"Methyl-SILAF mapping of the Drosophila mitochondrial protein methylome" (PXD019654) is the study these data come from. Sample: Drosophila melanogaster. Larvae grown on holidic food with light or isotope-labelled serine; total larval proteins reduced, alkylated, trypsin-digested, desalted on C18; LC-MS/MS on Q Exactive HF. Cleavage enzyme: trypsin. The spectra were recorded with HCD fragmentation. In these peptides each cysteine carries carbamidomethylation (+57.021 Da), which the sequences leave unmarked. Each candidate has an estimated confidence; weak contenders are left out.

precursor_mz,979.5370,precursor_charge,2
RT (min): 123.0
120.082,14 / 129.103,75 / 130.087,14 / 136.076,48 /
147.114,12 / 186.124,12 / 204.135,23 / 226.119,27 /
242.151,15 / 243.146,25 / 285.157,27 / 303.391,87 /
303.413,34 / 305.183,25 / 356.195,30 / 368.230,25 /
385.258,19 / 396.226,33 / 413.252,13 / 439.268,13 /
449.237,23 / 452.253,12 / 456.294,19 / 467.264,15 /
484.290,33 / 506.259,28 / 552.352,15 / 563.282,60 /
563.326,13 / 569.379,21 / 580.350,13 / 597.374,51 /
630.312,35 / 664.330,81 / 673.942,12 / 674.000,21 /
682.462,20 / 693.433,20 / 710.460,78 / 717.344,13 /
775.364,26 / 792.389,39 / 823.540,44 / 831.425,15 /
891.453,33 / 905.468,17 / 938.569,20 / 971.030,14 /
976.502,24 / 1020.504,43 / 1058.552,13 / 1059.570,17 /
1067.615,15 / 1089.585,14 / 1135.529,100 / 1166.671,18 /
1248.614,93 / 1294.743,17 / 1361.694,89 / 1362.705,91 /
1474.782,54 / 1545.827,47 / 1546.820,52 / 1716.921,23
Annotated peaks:
y1-H2O 129.103
y1-NH3 130.087
y1 147.114
y2-H2O 186.124
y2 204.135
b2-NH3 226.119
internal-GIA 242.151
b2 243.146
internal-NGI 285.157
y3 305.183
internal-NGIA 356.195
a4 385.258
b4-NH3 396.226
b4 413.252
y5 449.237
a5 456.294
b5-NH3 467.264
b5 484.290
y6 506.259
y7 563.282
a6 569.379
b6-NH3 580.350
b6 597.374
y8 664.330
a7 682.462
b7-NH3 693.433
b7 710.460
y9-NH3 775.364
y9 792.389
b8 823.540
y10 891.453
b9 938.569
p-NH3^2+ 971.030
y11 1020.504
b10 1067.615
y12 1135.529
y13 1248.614
b12 1294.743
y14 1361.694
y14 iso1 1362.705
y15 1474.782
y16 1545.827
y16 iso1 1546.820
Best candidate: KNGIALLIDEVQTGGGSTGK
Confidence in the match: almost certain, 99%
Modified residues: none
Calculated monoisotopic mass: 1957.0480 Da
Mass error: +5.8 ppm
Cleavages seen: 16 of 19
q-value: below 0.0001
Measured neutral mass: 1957.059 Da
Residues whose order the peaks leave open: K1-N2, G3-I4, G16-S17